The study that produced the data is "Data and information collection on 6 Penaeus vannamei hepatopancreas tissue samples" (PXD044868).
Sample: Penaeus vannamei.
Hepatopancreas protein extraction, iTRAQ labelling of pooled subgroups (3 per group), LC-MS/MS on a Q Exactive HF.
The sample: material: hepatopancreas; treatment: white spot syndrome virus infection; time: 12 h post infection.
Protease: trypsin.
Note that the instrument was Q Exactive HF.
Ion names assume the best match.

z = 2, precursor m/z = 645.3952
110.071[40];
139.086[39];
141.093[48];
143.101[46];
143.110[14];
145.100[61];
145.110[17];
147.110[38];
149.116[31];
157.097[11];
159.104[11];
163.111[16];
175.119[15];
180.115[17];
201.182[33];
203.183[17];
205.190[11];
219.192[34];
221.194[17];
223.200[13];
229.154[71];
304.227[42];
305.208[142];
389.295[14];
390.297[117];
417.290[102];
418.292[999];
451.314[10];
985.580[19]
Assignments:
175.119: y(1)+
Best match: [iTRAQ8plex]-GAALVAAVASR
Assignment confidence: 60%
Other possibilities: none of these, 40%